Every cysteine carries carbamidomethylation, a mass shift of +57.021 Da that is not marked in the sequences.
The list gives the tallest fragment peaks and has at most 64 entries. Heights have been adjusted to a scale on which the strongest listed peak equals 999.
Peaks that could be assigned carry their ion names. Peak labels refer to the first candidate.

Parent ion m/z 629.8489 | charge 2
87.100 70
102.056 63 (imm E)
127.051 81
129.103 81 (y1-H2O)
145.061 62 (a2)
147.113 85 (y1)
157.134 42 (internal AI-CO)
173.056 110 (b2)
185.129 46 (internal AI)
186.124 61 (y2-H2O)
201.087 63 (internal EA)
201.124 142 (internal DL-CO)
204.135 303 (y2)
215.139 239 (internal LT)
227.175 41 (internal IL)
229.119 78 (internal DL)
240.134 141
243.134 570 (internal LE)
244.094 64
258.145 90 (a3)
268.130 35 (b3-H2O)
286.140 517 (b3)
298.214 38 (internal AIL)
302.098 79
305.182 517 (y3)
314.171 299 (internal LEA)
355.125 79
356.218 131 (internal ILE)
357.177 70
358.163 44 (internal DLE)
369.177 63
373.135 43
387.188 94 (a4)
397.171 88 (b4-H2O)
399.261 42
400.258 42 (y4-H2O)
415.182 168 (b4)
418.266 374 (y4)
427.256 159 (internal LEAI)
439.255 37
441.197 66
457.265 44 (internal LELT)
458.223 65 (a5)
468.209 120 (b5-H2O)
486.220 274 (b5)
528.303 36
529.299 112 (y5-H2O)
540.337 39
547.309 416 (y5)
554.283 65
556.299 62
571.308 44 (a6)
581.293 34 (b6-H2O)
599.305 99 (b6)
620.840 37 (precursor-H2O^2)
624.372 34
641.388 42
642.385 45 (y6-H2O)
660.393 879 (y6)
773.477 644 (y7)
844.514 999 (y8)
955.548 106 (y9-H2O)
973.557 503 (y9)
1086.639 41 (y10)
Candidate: GDLEAILELTGK 0.99
Mods: none
Calculated mass: 1257.6816 Da
Precursor error: +1.3 ppm
Explained intensity: 89%
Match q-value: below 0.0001
Protein: Phenylalanine--tRNA ligase beta subunit (pheT, A0A6L9JJ28)
Order not fixed by the main ion series: G1-D2

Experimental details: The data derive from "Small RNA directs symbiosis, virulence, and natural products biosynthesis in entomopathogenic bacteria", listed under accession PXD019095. organism=Photorhabdus laumondii. The proteins were cleaved with trypsin. Source instrument: Q Exactive.